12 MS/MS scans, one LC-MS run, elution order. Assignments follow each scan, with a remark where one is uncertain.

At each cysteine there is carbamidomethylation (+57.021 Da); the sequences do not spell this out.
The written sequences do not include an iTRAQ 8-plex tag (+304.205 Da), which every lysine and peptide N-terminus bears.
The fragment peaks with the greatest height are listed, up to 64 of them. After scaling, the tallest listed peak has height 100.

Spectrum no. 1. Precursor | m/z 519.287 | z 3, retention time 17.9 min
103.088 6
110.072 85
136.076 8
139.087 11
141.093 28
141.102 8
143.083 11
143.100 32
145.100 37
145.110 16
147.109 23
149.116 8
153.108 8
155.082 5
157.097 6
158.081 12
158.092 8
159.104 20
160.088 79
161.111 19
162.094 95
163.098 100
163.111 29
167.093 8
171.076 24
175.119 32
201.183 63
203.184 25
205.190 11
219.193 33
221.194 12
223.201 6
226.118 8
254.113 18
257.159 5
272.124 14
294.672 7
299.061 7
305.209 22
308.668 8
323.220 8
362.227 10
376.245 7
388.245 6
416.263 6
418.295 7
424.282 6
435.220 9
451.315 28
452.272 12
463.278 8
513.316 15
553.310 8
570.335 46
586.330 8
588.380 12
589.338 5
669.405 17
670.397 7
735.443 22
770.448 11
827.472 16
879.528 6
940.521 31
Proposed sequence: no confident match

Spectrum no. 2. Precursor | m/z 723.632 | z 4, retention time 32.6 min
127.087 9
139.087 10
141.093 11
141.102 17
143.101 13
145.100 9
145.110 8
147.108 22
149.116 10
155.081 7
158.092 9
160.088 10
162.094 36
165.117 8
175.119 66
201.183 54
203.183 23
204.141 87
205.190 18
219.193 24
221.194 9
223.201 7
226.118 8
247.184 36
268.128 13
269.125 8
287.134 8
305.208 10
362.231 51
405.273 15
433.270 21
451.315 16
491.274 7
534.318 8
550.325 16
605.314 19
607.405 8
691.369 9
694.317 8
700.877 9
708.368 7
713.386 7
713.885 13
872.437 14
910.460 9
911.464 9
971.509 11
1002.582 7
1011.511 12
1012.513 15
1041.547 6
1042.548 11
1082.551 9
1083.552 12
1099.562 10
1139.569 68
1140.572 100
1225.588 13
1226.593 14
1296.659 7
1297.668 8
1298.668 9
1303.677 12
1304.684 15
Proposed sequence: GEGGPP[Oxidation]GVAGPP[Oxidation]GGSGPAGPP[Oxidation]GPQGVK (prob. 0.30)
Peaks accounted for:
ion	m/z
y1	451.315
y3	607.405
y7	1002.582
y8++	550.325
b1	362.231
b2	491.274
b4	605.314
b7	872.437
b8	971.509
b9	1042.548
b10	1099.562
cleaved tag	305.208

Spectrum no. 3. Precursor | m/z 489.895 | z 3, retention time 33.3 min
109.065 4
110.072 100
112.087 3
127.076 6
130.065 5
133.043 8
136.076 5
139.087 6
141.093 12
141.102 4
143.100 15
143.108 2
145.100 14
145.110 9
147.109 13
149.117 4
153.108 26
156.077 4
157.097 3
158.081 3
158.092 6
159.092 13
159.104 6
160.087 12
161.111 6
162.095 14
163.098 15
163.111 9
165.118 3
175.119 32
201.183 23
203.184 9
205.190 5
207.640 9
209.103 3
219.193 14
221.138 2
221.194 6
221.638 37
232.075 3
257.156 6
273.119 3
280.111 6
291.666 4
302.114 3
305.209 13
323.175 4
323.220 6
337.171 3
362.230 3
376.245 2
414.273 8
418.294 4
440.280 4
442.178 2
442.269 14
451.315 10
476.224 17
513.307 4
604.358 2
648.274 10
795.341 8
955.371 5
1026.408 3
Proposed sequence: HACFGDWDR (prob. 0.99)
Peaks accounted for:
ion	m/z
y1	175.119
y3	476.224
y5	648.274
y6	795.341
y7	955.371
y8	1026.408
b1	442.269
b1++	221.638
b2	513.307
b2++	257.156
b3++	337.171
y1-NH3	158.092
y2-NH3	273.119
a1	414.273
AC internal	232.075
DW internal	302.114
immonium H	110.072
immonium R-NH3	112.087
immonium C(cam)	133.043
immonium W	159.092

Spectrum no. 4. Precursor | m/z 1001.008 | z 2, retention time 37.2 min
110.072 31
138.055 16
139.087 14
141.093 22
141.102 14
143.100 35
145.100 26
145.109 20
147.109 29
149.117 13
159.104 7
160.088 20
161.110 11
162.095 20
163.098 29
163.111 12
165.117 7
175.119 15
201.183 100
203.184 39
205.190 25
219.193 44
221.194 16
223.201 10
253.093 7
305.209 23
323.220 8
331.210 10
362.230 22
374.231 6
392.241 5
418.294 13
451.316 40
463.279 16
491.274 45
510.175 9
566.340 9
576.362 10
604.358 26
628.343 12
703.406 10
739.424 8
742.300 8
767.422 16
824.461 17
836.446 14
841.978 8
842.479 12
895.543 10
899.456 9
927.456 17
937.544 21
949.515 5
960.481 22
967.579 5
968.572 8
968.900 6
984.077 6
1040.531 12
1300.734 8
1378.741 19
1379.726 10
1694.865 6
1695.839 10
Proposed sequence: GELYCLPCHDK isolated at M+1 (prob. 0.99)
Peaks accounted for:
ion	m/z
y1	451.316
y2	566.340
y3	703.406
y5	960.481
b1	362.230
b2	491.274
b3	604.358
b4	767.422
b5	927.456
b6	1040.531
a2	463.279
a3	576.362
a4	739.424
a5	899.456
PCHD internal	510.175
immonium H	110.072
cleaved tag	305.209

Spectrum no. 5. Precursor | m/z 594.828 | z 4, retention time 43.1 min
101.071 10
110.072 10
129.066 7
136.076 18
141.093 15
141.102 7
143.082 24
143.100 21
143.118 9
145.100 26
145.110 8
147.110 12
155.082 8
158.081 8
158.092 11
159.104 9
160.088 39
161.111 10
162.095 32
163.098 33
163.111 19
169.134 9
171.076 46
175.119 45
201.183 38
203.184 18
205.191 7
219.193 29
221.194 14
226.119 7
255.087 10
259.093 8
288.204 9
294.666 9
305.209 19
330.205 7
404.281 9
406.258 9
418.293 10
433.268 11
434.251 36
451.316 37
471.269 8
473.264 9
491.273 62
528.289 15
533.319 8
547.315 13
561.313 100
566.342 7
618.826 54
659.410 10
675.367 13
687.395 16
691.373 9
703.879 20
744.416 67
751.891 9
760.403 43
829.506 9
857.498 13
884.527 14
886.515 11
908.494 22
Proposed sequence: EGPVGLP[Oxidation]GIDGRP[Oxidation]GPIGPAGAR (prob. 0.70)
Peaks accounted for:
ion	m/z
y1	175.119
y5	471.269
y6	528.289
y10	908.494
y12++	561.313
y13++	618.826
y14++	675.367
y15++	703.879
y16++	760.403
b1	434.251
b2	491.273
b4	687.395
b5	744.416
b6	857.498
y1-NH3	158.092
y16-NH3++	751.891
b2-H2O	473.264
a1	406.258
a6	829.506
AG-CO internal	101.071
AG internal	129.066
P[Oxidation]G-CO internal	143.082
GP internal	155.082
P[Oxidation]G internal	171.076
GPA internal	226.119

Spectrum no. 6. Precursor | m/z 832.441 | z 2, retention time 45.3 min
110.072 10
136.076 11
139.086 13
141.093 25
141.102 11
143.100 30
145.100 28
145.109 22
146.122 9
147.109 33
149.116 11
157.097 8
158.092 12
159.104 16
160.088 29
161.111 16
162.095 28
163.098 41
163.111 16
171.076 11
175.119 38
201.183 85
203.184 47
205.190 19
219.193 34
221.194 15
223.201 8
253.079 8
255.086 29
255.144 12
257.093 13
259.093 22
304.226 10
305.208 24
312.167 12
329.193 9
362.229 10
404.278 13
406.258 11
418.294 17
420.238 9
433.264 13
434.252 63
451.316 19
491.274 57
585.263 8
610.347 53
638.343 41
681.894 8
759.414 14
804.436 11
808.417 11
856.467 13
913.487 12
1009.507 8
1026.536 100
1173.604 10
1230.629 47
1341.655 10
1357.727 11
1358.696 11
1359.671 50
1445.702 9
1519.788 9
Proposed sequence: EGFP[Oxidation]GPP[Oxidation]GFIGPR (prob. 0.75)
Peaks accounted for:
ion	m/z
y1	175.119
y3	329.193
y7	759.414
y8	856.467
y9	913.487
y10	1026.536
y11	1173.604
y12	1230.629
b1	434.252
b2	491.274
b3	638.343
b5	808.417
y1-NH3	158.092
y2-NH3	255.144
y3-NH3	312.167
y10-NH3	1009.507
a1	406.258
a3	610.347
P[Oxidation]GPP[Oxidation]GF internal	585.263

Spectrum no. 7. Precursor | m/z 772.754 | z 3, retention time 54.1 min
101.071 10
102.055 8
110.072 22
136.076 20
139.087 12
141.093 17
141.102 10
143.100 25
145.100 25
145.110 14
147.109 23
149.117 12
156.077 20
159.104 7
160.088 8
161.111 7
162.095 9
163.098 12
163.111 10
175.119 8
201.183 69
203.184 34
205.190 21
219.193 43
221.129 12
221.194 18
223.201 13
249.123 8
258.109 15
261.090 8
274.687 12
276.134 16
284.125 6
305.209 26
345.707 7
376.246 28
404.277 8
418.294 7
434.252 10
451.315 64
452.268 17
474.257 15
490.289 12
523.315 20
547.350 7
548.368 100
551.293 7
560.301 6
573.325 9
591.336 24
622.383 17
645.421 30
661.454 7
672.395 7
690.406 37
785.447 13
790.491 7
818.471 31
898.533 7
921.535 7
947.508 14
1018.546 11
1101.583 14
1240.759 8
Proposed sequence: ANTVQEATFQMELPK isolated at M+1 (prob. 0.98)
Peaks accounted for:
ion	m/z
y1	451.315
y2	548.368
y2++	274.687
y3	661.454
y4	790.491
y5	921.535
b1	376.246
b2	490.289
b3	591.336
b4	690.406
b5	818.471
b6	947.508
b7	1018.546
y5-H2O++	452.268
b3-H2O	573.325
b4-H2O	672.395
b8-H2O	1101.583
immonium Q	101.071
immonium E	102.055
cleaved tag	305.209

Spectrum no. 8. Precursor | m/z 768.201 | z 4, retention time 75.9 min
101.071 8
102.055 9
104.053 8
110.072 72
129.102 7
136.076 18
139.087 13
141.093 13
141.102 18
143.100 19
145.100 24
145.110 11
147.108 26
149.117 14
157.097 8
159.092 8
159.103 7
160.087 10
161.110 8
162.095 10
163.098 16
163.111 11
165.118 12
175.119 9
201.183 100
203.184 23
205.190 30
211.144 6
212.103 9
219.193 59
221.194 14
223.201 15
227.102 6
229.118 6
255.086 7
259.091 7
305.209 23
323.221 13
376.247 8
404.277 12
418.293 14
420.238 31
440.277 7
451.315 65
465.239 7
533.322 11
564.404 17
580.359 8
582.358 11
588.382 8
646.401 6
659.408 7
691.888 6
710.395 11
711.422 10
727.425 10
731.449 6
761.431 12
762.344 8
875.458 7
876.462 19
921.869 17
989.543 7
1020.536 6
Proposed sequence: DLLDDLKSELTGKFEK isolated at M+2 (prob. 0.99)
Peaks accounted for:
ion	m/z
y1	451.315
y2	580.359
y3	727.425
y6++	659.408
y11+++	731.449
b1	420.238
b2	533.322
b3	646.401
b4	761.431
b5	876.462
b6	989.543
b7++	711.422
y3-NH3	710.395
immonium E	102.055
cleaved tag	305.209

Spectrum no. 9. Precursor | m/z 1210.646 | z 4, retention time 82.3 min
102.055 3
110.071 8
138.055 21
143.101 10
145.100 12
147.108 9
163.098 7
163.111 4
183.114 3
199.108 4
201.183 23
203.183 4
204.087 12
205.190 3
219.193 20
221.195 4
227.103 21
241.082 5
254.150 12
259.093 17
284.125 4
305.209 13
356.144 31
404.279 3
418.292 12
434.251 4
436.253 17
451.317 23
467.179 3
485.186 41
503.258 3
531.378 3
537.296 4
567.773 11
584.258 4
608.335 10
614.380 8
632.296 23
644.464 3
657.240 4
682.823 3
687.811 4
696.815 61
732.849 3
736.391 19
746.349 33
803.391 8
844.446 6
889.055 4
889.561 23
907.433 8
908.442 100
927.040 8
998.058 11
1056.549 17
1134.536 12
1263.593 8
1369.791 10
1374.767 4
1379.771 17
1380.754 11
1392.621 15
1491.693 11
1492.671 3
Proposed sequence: MTAQGDPEEEVIGTVMVPGSQNNLLLKPLLPDTEYK (prob. 0.90)
Peaks accounted for:
ion	m/z
y1	451.317
y2	614.380
y6	1056.549
y9	1379.771
b1	436.253
b2	537.296
b3	608.335
b4	736.391
b6	908.442
b8	1134.536
b9	1263.593
b10	1392.621
b11	1491.693
VPG internal	254.150
PEE internal	356.144
PEEE internal	485.186
PEEEV internal	584.258
immonium E	102.055
cleaved tag	305.209

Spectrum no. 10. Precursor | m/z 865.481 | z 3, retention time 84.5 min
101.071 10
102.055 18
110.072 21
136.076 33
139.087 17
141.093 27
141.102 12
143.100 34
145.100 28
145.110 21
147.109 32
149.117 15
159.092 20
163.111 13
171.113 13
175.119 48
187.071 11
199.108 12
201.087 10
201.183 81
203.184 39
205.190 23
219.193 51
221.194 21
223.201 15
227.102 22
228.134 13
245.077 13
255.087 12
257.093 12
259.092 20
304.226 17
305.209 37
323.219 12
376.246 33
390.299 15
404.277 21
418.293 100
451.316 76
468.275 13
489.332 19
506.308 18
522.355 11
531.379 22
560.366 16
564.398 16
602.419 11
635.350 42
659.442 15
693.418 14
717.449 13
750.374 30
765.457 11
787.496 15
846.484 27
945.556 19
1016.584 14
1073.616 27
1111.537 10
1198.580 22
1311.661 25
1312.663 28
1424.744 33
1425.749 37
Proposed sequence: AILDEVAGLGEAVDELNQK isolated at M+2 (prob. 0.99)
Peaks accounted for:
ion	m/z
y1	451.316
y3	693.418
y5++	468.275
b1	376.246
b2	489.332
b3	602.419
b4	717.449
b5	846.484
b6	945.556
b7	1016.584
b8	1073.616
immonium Q	101.071
immonium E	102.055
cleaved tag	305.209

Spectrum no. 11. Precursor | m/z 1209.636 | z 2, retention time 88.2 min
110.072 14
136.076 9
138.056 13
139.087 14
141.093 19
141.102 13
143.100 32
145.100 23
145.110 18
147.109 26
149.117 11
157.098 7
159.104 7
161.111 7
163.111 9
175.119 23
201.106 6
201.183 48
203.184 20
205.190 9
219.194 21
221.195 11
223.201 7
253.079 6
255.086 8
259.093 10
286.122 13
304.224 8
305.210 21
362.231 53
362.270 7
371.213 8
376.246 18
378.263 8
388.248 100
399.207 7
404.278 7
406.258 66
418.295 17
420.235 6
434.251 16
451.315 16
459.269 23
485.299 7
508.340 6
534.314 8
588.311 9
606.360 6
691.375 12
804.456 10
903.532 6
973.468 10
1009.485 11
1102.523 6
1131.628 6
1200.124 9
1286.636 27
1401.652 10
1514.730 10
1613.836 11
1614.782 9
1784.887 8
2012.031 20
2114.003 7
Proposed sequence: TPMGIVLDALEQQEEGINR isolated at M+1 (prob. 0.99)
Peaks accounted for:
ion	m/z
y1	175.119
y4	459.269
y5	588.311
y8	973.468
y9	1102.523
y11	1286.636
y12	1401.652
y13	1514.730
y14	1613.836
y18	2012.031
b1	406.258
b4	691.375
b5	804.456
b6	903.532
b8	1131.628
b2-H2O	485.299
a1	378.263
a3	606.360
parent-H2O++	1200.124
PMG internal	286.122
PMGI internal	399.207

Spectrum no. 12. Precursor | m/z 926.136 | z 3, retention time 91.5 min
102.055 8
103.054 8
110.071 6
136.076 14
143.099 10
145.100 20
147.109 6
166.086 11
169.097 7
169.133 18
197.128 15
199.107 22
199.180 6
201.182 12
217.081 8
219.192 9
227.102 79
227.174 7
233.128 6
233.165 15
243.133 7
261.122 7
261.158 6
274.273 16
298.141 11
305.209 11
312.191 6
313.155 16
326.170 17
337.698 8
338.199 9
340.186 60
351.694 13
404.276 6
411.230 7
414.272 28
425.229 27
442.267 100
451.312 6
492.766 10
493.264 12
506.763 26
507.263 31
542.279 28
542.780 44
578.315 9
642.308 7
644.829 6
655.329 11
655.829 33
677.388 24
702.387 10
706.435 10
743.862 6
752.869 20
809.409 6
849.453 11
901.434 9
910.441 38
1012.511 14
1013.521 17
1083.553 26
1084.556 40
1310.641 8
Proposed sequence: SWVPHTFESELSDPVELLVAES isolated at M+1 (prob. 0.70)
Peaks accounted for:
ion	m/z
b2	578.315
b3	677.388
b8++	644.829
b10++	752.869
b11++	809.409
b13++	910.441
y2-H2O	217.081
b10-H2O++	743.862
b13-H2O++	901.434
immonium E	102.055
immonium H	110.071
cleaved tag	305.209

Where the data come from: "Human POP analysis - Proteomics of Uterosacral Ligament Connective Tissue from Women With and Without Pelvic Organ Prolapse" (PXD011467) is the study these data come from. Biological source: Homo sapiens. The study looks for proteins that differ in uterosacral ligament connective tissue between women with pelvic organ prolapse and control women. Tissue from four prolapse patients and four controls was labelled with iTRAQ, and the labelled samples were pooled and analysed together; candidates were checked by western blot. Digestion was done with trypsin. The measurements were made on Q Exactive.